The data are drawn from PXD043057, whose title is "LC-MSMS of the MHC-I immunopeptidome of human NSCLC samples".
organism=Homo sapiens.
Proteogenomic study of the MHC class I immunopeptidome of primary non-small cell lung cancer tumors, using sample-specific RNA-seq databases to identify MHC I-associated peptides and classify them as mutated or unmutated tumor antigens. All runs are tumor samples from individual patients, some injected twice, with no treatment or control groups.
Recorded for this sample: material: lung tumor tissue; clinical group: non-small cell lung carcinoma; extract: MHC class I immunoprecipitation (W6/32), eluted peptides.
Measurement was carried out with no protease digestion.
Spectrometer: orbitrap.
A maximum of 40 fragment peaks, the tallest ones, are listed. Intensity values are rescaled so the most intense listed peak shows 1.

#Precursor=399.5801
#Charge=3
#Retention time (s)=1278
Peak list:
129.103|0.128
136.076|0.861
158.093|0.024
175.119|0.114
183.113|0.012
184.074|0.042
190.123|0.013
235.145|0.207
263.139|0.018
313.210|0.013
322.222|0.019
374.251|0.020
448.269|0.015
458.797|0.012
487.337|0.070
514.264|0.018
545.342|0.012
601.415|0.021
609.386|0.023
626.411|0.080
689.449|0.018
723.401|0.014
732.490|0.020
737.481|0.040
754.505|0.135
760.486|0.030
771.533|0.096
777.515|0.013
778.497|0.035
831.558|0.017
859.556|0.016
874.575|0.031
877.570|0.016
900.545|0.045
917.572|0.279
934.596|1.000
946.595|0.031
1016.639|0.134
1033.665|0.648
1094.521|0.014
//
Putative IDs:
1) YVYKRIKAR (confidence 0.99)
Modified residues: none
Formula: C56H93N17O12
Monoisotopic mass: 1195.7190 Da
Precursor error: -0.4 ppm
Backbone bonds with an ion: 7 of 8
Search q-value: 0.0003
Protein: Dihydropyrimidinase-related protein 3 (DPYSL3, Q14195)
Residues: 477-485
Protein's organism: Homo sapiens
Residues the ladder does not order: K7-A8
Annotation: [(175.119, "y1"), (374.251, "y3"), (487.337, "y4"), (322.222, "y5²⁺"), (771.533, "y6"), (934.596, "y7"), (1033.665, "y8"), (263.139, "b2"), (158.093, "y1-NH3"), (626.411, "y5-NH3"), (754.505, "y6-NH3"), (917.572, "y7-NH3"), (1016.639, "y8-NH3"), (235.145, "a2"), (448.269, "int(YKR)"), (136.076, "Y immonium")]